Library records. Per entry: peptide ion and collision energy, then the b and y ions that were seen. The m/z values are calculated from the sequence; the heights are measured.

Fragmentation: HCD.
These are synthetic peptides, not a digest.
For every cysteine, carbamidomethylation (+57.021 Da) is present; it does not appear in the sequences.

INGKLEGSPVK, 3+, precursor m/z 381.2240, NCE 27
147.113 <330> <y1+>,
172.121 <10> <y3++>,
215.637 <10> <y4++>,
228.134 <50> <b2+>,
246.181 <60> <y2+>,
343.234 <240> <y3+>,
365.211 <20> <y7++>,
413.251 <80> <b4+>,
429.258 <170> <y8++>,
430.266 <50> <y4+>,
457.769 <380> <y9++>,
487.287 <290> <y5+>,
498.280 <40> <b10++>,
514.790 <999> <y10++>,
616.330 <420> <y6+>,
712.399 <30> <b7+>,
729.414 <789> <y7+>,
799.431 <20> <b8+>,
857.509 <40> <y8+>,
914.531 <30> <y9+>

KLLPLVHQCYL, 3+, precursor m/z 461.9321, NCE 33
132.102 <999> <y1+>,
242.186 <209> <b2+>,
295.165 <116> <y2+>,
355.270 <674> <b3+>,
401.271 <198> <b7++>,
452.323 <198> <b4+>,
465.300 <534> <b8++>,
545.315 <500> <b9++>,
565.407 <81> <b5+>,
626.847 <23> <b10++>,
664.476 <116> <b6+>,
801.535 <163> <b7+>,
929.593 <35> <b8+>

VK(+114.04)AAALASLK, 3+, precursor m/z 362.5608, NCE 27
147.113 <300> <y1+>,
207.129 <20> <b3++>,
209.637 <50> <y4++>,
242.648 <20> <b4++>,
260.197 <200> <y2+>,
266.179 <70> <y5++>,
342.214 <60> <b2+>,
347.229 <460> <y3+>,
413.251 <70> <b3+>,
418.266 <999> <y4+>,
484.288 <140> <b4+>,
493.803 <20> <y9++>,
531.350 <340> <y5+>,
555.325 <689> <b5+>,
602.387 <290> <y6+>,
668.409 <120> <b6+>,
673.424 <90> <y7+>,
744.461 <80> <y8+>

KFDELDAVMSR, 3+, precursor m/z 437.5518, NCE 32
175.119 <220> <y1+>,
246.634 <20> <y4++>,
262.151 <240> <y2+>,
276.171 <30> <b2+>,
391.198 <80> <b3+>,
393.191 <999> <y3+>,
492.260 <360> <y4+>,
520.240 <190> <b4+>,
563.297 <210> <y5+>,
633.324 <130> <b5+>,
678.324 <130> <y6+>,
748.351 <230> <b6+>,
791.408 <40> <y7+>,
819.388 <100> <b7+>,
918.457 <10> <b8+>

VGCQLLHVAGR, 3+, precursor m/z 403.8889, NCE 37
157.097 <90> <b2+>,
175.119 <190> <y1+>,
232.140 <110> <y2+>,
270.156 <350> <y5++>,
303.178 <490> <y3+>,
317.128 <20> <b3+>,
326.698 <80> <y6++>,
383.240 <20> <y7++>,
402.246 <669> <y4+>,
447.269 <70> <y8++>,
527.285 <30> <y9++>,
539.305 <999> <y5+>,
555.795 <20> <y10++>,
652.389 <689> <y6+>,
765.473 <420> <y7+>,
893.532 <210> <y8+>

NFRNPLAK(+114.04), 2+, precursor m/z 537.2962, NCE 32
261.156 <859> <y1+>,
262.119 <40> <b2+>,
315.161 <30> <b5++>,
332.193 <619> <y2+>,
371.703 <30> <b6++>,
407.222 <30> <b7++>,
418.220 <130> <b3+>,
480.275 <639> <y7++>,
532.263 <310> <b4+>,
542.330 <150> <y4+>,
629.315 <40> <b5+>,
742.399 <799> <b6+>,
812.474 <140> <y6+>,
813.437 <999> <b7+>,
959.542 <120> <y7+>

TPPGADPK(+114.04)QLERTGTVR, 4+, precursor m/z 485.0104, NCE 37
175.119 <230> <y1+>,
199.108 <170> <b2+>,
274.187 <30> <y2+>,
296.160 <20> <b3+>,
345.206 <70> <y6++>,
409.728 <70> <y7++>,
424.219 <30> <b5+>,
432.257 <70> <y4+>,
466.270 <250> <y8++>,
466.932 <519> <y11+++>,
505.274 <10> <y12+++>,
530.299 <639> <y9++>,
533.304 <110> <y5+>,
539.246 <90> <b6+>,
580.311 <80> <y15+++>,
612.662 <10> <y16+++>,
651.368 <250> <y10++>,
689.405 <20> <y6+>,
699.894 <999> <y11++>,
757.408 <80> <y12++>,
792.926 <90> <y13++>,
821.437 <270> <y14++>,
869.963 <30> <y15++>

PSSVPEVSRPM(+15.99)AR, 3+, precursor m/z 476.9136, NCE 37
175.119 <413> <y1+>,
185.092 <379> <b2+>,
246.156 <103> <y2+>,
272.124 <413> <b3+>,
371.193 <69> <b4+>,
416.727 <241> <y7++>,
481.248 <69> <y8++>,
490.244 <207> <y4+>,
529.774 <999> <y9++>,
579.308 <103> <y10++>,
622.824 <379> <y11++>,
666.340 <896> <y12++>

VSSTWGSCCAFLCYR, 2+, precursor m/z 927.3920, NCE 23
175.119 <120> <y1+>,
187.108 <30> <b2+>,
338.182 <230> <y2+>,
375.187 <80> <b4+>,
498.213 <549> <y3+>,
561.267 <150> <b5+>,
611.297 <390> <y4+>,
618.288 <20> <b6+>,
740.302 <400> <y11++>,
758.365 <280> <y5+>,
790.826 <240> <y12++>,
829.403 <140> <y6+>,
834.342 <280> <y13++>,
877.858 <90> <y14++>,
989.433 <220> <y7+>,
1096.419 <30> <b10+>,
1149.464 <250> <y8+>,
1236.496 <320> <y9+>,
1243.487 <60> <b11+>,
1293.517 <999> <y10+>,
1356.571 <40> <b12+>,
1479.597 <180> <y11+>

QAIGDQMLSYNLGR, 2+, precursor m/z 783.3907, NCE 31
175.119 <80> <y1+>,
200.103 <470> <b2+>,
232.140 <220> <y2+>,
313.187 <340> <b3+>,
345.224 <130> <y3+>,
370.208 <30> <b4+>,
459.267 <230> <y4+>,
485.235 <110> <b5+>,
613.294 <30> <b6+>,
622.331 <340> <y5+>,
683.843 <80> <y12++>,
709.363 <999> <y6+>,
719.361 <30> <y13++>,
744.334 <30> <b7+>,
822.447 <829> <y7+>,
953.487 <569> <y8+>,
1081.546 <480> <y9+>,
1196.573 <190> <y10+>,
1253.594 <939> <y11+>,
1366.678 <340> <y12+>,
1437.715 <40> <y13+>

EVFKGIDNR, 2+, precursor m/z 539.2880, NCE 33
175.119 <80> <y1+>,
229.118 <190> <b2+>,
289.162 <579> <y2+>,
351.698 <170> <y6++>,
376.187 <10> <b3+>,
404.189 <70> <y3+>,
425.233 <210> <y7++>,
474.767 <50> <y8++>,
517.273 <60> <y4+>,
561.303 <60> <b5+>,
574.294 <999> <y5+>,
702.389 <370> <y6+>,
789.414 <70> <b7+>,
849.458 <350> <y7+>